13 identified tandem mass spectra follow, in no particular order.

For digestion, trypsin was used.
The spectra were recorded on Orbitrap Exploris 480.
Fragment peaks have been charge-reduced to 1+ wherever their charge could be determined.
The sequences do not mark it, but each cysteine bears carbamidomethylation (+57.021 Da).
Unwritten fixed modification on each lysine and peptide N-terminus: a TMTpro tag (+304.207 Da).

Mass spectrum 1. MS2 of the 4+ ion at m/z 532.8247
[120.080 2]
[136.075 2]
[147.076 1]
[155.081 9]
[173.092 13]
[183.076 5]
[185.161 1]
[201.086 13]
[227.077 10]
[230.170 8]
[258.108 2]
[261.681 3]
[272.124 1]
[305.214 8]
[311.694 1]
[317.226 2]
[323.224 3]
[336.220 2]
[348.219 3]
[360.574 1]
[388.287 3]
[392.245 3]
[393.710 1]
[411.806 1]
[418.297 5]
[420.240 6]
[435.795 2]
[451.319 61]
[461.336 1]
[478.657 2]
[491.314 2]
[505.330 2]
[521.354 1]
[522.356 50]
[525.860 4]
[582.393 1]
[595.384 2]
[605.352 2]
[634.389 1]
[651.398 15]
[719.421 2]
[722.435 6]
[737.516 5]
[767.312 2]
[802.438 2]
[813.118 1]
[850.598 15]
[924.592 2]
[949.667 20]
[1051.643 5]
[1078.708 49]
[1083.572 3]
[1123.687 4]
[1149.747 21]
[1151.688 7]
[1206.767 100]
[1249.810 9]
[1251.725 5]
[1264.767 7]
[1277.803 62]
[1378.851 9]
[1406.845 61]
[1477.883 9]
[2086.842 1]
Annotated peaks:
- 451.319: y1 +K
- 522.356: y2 +A
- 261.681: y2^2
- 651.398: y3 +E
- 722.435: y4 +A
- 737.516: b1 +K
- 850.598: b2 +L
- 949.667: b3 +V
- 1078.708: b4 +E
- 1149.747: b5 +A
- 1206.767: b6 +G
- 1277.803: b7 +A
- 1406.845: b8 +E
- 1477.883: b9 +A
- 505.330: y2-NH3
- 1249.810: a7
- 1378.851: a8
- 173.092: internal EA-CO
- 183.076: internal EA-H2O
- 201.086: internal EA
- 258.108: internal EAG
- 272.124: internal AEA
- 305.214: cleaved tag
Peptide: KLVEAGAEAEAK, 0.99
Molecular formula: C76[13C]21H165N17[15N]6O28 | Calculated monoisotopic mass: 2127.2721 Da | Bond coverage: 11 of 11

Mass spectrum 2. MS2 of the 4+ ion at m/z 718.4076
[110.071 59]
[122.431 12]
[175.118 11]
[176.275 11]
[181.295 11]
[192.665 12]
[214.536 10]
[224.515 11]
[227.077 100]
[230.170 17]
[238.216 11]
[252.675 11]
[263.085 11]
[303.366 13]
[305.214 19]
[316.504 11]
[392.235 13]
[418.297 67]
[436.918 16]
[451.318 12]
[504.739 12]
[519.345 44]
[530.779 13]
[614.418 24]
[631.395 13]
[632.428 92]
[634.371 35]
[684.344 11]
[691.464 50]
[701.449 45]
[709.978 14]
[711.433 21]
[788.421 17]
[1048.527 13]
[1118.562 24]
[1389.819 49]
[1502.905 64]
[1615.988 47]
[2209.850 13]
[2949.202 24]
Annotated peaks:
- 175.118: y1 +R
- 788.421: y7
- 1118.562: y10 +AMQ
- 634.371: b3 +DLT
- 1389.819: b7
- 1502.905: b8 +I
- 1615.988: b9 +L
- 110.071: imm. H
- 305.214: cleaved tag
Peptide: DLTPPKEILHAMQAQITAER, 0.85
Molecular formula: C114[13C]14H214N30[15N]4O37S | Calculated monoisotopic mass: 2869.5981 Da | Bond coverage: 7 of 19

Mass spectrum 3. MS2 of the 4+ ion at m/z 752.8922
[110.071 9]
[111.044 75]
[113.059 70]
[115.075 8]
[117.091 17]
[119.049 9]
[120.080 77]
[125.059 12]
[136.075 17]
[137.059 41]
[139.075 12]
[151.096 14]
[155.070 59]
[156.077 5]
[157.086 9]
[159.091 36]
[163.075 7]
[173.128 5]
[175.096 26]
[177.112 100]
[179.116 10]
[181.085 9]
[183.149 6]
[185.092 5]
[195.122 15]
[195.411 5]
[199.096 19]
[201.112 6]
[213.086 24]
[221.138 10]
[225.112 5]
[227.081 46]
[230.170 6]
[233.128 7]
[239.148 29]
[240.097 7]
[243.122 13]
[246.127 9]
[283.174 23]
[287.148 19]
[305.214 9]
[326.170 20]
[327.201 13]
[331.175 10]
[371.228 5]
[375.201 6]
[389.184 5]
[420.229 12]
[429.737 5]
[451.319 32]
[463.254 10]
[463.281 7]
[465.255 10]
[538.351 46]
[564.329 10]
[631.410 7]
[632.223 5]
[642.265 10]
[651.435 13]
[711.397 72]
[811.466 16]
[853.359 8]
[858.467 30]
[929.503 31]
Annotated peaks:
- 451.319: y1 +K
- 538.351: y2 +S
- 651.435: y3 +L
- 811.466: y4 +C
- 463.281: b2 +TG
- 564.329: b3 +T
- 711.397: b4 +F
- 858.467: b5 +F
- 929.503: b6 +A
- 326.170: internal PDL
- 120.080: imm. F
- 159.091: imm. W
- 305.214: cleaved tag
Peptide: TGTFFACEQAGVWPDLLCLSK, 0.90
Molecular formula: C124[13C]14H212N28[15N]4O38S2 | Calculated monoisotopic mass: 3007.5433 Da | Bond coverage: 9 of 20

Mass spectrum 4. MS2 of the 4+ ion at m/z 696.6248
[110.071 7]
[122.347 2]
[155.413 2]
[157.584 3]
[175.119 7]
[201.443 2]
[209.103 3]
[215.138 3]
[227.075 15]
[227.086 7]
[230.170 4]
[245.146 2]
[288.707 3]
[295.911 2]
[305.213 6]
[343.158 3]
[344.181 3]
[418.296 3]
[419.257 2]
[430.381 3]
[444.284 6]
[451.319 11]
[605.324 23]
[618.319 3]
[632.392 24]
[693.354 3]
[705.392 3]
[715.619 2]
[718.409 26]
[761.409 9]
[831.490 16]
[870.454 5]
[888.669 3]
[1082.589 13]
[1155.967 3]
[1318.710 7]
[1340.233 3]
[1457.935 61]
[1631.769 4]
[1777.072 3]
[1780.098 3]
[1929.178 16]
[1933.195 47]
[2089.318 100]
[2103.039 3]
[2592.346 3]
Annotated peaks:
- 175.119: y1 +R
- 605.324: y5
- 718.409: y6 +I
- 831.490: y7 +I
- 419.257: b1 +N
- 761.409: b5
- 1082.589: b8 +IAH
- 1318.710: b10 +VH
- 870.454: b22^3
- 2592.346: b22-NH3
- 343.158: internal VADG
- 110.071: imm. H
- 305.213: cleaved tag
Peptide: NVADGIAHVHASFNNTIITITDR, 0.90
Molecular formula: C115[13C]7H196N34[15N]2O38 | Calculated monoisotopic mass: 2782.4687 Da | Bond coverage: 8 of 22

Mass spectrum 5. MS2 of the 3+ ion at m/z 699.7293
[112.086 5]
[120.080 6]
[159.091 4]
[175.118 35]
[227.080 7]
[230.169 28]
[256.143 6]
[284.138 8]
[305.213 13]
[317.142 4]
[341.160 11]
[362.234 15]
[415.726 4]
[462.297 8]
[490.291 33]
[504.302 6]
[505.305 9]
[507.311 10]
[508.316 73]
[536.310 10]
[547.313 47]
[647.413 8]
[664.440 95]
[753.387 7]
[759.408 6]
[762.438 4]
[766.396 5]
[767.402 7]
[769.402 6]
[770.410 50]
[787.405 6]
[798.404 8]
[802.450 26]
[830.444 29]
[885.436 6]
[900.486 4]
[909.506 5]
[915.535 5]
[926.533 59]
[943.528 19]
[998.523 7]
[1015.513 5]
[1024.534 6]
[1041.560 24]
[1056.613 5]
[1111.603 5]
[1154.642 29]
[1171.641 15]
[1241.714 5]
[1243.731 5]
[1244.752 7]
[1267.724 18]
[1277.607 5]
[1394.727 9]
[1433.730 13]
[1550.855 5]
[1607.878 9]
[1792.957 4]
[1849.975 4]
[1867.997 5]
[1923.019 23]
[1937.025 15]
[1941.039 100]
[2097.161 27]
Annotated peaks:
- 175.118: y1 +R
- 664.440: y3 +GK
- 926.533: y5 +FD
- 1041.560: y6 +D
- 1154.642: y7 +I
- 1267.724: y8 +L
- 1550.855: y10 +PW
- 1607.878: y11 +G
- 362.234: b1 +G
- 490.291: b2 +Q
- 547.313: b3 +G
- 830.444: b5 +PW
- 943.528: b6 +L
- 1056.613: b7 +I
- 1171.641: b8 +D
- 1433.730: b10 +FD
- 647.413: y3-NH3
- 762.438: y4-NH3
- 909.506: y5-NH3
- 1024.534: y6-NH3
- 462.297: a2
- 802.450: a5
- 915.535: a6
- 2097.161: precursor
- 256.143: internal PW-CO
- 284.138: internal PW
- 341.160: internal GPW
- 112.086: imm. R-NH3
- 120.080: imm. F
- 159.091: imm. W
- 305.213: cleaved tag
Peptide: GQGPWLIDFDGKR, 0.99
Molecular formula: C84[13C]14H151N21[15N]4O25 | Calculated monoisotopic mass: 2096.1664 Da | Bond coverage: 9 of 12

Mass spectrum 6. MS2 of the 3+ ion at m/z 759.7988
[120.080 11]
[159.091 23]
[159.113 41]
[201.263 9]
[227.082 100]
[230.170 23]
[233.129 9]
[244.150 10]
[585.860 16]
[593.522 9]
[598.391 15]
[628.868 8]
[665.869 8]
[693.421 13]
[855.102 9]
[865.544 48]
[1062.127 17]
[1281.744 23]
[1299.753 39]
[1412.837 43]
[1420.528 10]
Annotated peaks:
- 598.391: y2 +FK
- 865.544: y5 +PGL
- 1299.753: b7
- 1412.837: b8 +L
- 1281.744: b7-H2O
- 120.080: imm. F
Peptide: KGAGEFTLPGLFK, 0.90
Molecular formula: C89[13C]21H176N18[15N]6O26 | Calculated monoisotopic mass: 2276.3714 Da | Bond coverage: 3 of 12

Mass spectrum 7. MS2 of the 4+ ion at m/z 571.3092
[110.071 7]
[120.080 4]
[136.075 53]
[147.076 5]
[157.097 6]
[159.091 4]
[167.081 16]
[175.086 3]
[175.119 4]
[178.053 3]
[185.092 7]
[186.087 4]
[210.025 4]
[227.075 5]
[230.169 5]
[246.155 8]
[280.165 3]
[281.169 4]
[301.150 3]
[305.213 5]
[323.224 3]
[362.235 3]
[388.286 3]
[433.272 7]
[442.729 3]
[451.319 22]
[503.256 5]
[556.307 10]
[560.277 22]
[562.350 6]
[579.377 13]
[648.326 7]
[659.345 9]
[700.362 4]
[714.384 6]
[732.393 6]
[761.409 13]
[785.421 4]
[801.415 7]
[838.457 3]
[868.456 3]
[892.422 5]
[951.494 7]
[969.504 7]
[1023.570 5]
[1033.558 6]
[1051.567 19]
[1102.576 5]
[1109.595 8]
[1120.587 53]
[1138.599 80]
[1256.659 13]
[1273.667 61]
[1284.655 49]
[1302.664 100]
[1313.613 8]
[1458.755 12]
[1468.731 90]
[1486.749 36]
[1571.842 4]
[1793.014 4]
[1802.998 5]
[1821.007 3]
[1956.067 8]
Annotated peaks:
- 451.319: y1 +K
- 579.377: y2 +Q
- 362.235: b1 +G
- 433.272: b2 +A
- 732.393: b5 +QNG
- 892.422: b6 +C
- 562.350: y2-NH3
- 714.384: b5-H2O
- 761.409: precursor^3
- 305.213: cleaved tag
Peptide: GAQNGCILAGEDNVQK, 0.90
Molecular formula: C83[13C]14H162N24[15N]4O32S | Calculated monoisotopic mass: 2281.1982 Da | Bond coverage: 6 of 15

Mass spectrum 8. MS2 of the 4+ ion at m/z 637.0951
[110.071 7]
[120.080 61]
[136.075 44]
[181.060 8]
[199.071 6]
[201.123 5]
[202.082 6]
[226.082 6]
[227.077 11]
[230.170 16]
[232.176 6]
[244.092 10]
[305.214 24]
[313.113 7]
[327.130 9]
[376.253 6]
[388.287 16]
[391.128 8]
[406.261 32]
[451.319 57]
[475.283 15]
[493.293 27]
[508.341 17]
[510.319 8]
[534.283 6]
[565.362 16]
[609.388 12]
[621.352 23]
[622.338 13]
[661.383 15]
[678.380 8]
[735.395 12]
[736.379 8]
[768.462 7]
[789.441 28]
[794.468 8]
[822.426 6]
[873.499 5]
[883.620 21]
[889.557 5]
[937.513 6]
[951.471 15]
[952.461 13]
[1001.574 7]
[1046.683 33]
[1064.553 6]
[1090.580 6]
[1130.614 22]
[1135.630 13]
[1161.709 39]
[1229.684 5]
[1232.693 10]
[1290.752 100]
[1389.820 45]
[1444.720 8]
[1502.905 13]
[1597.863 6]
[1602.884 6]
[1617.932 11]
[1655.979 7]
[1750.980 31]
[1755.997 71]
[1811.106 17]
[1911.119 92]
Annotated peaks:
- 451.319: y1 +K
- 508.341: y2 +G
- 609.388: y3 +T
- 794.468: y5 +GQ
- 376.253: b1 +A
- 661.383: b4 +AVD
- 789.441: b6 +AG
- 244.092: internal DAG
- 327.130: internal PND
- 120.080: imm. F
- 136.075: imm. Y
- 305.214: cleaved tag
Peptide: AAVDAGFVPNDYQVGQTGK, 0.90
Molecular formula: C101[13C]14H179N25[15N]4O35 | Calculated monoisotopic mass: 2544.3469 Da | Bond coverage: 7 of 18

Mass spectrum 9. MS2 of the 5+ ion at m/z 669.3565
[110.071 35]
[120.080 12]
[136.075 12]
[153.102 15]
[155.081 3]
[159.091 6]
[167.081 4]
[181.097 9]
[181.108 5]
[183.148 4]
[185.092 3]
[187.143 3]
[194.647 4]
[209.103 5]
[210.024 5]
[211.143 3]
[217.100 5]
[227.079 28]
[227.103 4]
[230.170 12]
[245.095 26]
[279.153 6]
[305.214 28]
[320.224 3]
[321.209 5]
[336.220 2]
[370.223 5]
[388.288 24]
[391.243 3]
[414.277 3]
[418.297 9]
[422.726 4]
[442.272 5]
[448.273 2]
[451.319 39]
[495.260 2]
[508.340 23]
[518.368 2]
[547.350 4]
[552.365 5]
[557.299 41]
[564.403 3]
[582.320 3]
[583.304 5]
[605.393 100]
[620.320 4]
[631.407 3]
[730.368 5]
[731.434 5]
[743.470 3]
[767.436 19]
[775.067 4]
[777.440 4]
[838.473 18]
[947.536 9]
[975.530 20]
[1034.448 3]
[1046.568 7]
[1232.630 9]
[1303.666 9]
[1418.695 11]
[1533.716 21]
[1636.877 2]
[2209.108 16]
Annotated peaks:
- 451.319: y1 +K
- 508.340: y2 +G
- 605.393: y3 +P
- 442.272: b1 +H
- 557.299: b2 +D
- 279.153: b2^2
- 767.436: b4 +PL
- 838.473: b5 +A
- 975.530: b6 +H
- 1046.568: b7 +A
- 1232.630: b9 +GE
- 1303.666: b10 +A
- 1418.695: b11 +D
- 1533.716: b12 +D
- 2209.108: b16
- 414.277: a1
- 947.536: a6
- 155.081: internal PG
- 181.108: internal AH-CO
- 183.148: internal PL-CO
- 209.103: internal AH
- 211.143: internal PL
- 217.100: internal PM(ox)-CO
- 245.095: internal PM(ox)
- 547.350: internal GGK
- 110.071: imm. H
- 305.214: cleaved tag
Peptide: HDPLAHAGEADDEGGKLTAPM(ox)PGK, 0.99
Molecular formula: C126[13C]21H235N33[15N]6O46S | Calculated monoisotopic mass: 3341.7496 Da | Bond coverage: 14 of 23

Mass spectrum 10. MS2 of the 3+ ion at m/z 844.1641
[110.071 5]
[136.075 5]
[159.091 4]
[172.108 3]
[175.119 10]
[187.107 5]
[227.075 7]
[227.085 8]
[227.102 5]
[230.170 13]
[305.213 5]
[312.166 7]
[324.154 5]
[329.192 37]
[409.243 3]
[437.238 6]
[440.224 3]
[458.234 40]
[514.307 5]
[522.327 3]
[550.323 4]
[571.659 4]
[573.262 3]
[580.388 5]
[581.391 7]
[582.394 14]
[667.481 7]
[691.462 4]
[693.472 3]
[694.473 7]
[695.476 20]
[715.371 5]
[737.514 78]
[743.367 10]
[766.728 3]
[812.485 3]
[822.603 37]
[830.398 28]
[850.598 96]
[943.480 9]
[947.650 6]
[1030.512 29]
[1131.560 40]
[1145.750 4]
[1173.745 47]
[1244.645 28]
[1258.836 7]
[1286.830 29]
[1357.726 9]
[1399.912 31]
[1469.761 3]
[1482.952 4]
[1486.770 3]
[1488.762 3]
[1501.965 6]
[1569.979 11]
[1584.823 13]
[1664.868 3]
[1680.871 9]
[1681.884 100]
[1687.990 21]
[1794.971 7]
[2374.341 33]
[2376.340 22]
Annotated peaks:
- 175.119: y1 +R
- 329.192: y3 +PG
- 458.234: y4 +E
- 573.262: y5 +D
- 743.367: y7 +GI
- 830.398: y8 +S
- 943.480: y9 +L
- 1030.512: y10 +S
- 1131.560: y11 +T
- 1244.645: y12 +L
- 1357.726: y13 +I
- 1486.770: y14 +E
- 1680.871: y16 +PP
- 737.514: b1 +K
- 850.598: b2 +I
- 947.650: b3 +P
- 1173.745: b5 +PE
- 1286.830: b6 +I
- 1399.912: b7 +L
- 312.166: y3-NH3
- 440.224: y4-H2O
- 1482.952: b8-H2O
- 1569.979: b9-H2O
- 822.603: a2
- 1145.750: a5
- 1258.836: a6
- 227.102: internal PE
- 324.154: internal PPE
- 437.238: internal IPPE
- 550.323: internal PPEIL
- 305.213: cleaved tag
Peptide: KIPPEILTSLSGIDEPGR, 0.99
Molecular formula: C101[13C]14H194N24[15N]4O34 | Calculated monoisotopic mass: 2529.4663 Da | Bond coverage: 15 of 17

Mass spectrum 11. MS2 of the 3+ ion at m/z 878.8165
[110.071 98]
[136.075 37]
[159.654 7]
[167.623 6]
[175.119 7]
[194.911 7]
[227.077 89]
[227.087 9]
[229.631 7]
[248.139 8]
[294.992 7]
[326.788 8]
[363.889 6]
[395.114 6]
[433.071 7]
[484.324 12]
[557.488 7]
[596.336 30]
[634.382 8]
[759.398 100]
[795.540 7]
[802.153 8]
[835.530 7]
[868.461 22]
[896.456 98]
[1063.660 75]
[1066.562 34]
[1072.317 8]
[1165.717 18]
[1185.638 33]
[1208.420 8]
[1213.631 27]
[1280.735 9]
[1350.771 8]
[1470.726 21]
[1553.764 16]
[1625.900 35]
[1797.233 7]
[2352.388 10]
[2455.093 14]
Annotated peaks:
- 175.119: y1 +R
- 484.324: y4 +PVI
- 795.540: y7 +LVV
- 1063.660: y10 +PNG
- 1350.771: y13 +ADT
- 1625.900: y16 +GFA
- 596.336: b2 +QY
- 759.398: b3 +Y
- 896.456: b4 +H
- 1066.562: b6 +IG
- 1213.631: b7 +F
- 1470.726: b10 +AAD
- 835.530: y8-NH3
- 1553.764: b11-H2O
- 868.461: a4
- 1185.638: a7
- 110.071: imm. H
- 136.075: imm. Y
Peptide: QYYHIGFAADTPNGLVVPVIR, 0.99
Molecular formula: C117[13C]7H189N29[15N]2O32 | Calculated monoisotopic mass: 2633.4290 Da | Bond coverage: 12 of 20

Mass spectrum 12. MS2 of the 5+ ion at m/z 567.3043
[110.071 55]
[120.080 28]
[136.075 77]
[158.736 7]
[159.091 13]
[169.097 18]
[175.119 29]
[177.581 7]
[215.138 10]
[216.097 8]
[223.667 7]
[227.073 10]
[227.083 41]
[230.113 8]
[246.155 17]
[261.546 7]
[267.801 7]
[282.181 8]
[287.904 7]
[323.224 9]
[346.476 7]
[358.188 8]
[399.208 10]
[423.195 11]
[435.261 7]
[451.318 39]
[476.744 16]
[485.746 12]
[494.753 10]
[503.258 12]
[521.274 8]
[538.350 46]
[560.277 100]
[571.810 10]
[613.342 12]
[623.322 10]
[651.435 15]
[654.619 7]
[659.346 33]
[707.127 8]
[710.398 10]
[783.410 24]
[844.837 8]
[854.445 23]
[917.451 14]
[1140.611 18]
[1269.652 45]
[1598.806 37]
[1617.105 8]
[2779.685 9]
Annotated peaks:
- 175.119: y1 +R
- 399.208: y3 +SH
- 783.410: y7
- 854.445: y8 +A
- 710.398: b3 +YEL
- 521.274: b6^2 +HHG
- 1140.611: b7 +V
- 1269.652: b8 +E
- 1598.806: b11 +ITD
- 623.322: y5-H2O
- 282.181: internal PAI
- 423.195: internal HGVE
- 110.071: imm. H
- 136.075: imm. Y
Peptide: YELHHGVEITDPAIVAAAELSHR, 0.90
Molecular formula: C120[13C]7H199N33[15N]2O38 | Calculated monoisotopic mass: 2831.4891 Da | Bond coverage: 9 of 22

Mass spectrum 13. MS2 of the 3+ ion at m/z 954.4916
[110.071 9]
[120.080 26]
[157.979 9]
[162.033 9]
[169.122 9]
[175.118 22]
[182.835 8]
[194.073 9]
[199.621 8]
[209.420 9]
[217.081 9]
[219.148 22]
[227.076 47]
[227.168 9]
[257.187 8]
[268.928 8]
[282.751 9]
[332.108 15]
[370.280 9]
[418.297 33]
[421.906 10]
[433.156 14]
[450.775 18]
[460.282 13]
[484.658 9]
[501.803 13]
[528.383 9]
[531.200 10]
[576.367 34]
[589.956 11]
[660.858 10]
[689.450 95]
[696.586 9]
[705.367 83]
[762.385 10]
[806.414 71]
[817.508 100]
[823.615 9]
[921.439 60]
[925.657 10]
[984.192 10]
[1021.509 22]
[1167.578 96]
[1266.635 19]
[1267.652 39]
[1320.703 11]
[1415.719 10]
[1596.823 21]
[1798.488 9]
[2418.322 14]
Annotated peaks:
- 175.118: y1 +R
- 705.367: y6
- 806.414: y7 +T
- 921.439: y8 +D
- 1167.578: y10 +FV
- 1266.635: y11 +V
- 418.297: b1 +I
- 576.367: b3 +TG
- 689.450: b4 +I
- 817.508: b5 +Q
- 1320.703: b10
- 762.385: y13-H2O^2
- 217.081: internal TD
- 332.108: internal TDD
- 433.156: internal TTDD
- 120.080: imm. F
Peptide: ITGIQTTDDAQFVFVDTPGFQTR, 0.99
Molecular formula: C122[13C]7H198N30[15N]2O41 | Calculated monoisotopic mass: 2860.4568 Da | Bond coverage: 11 of 22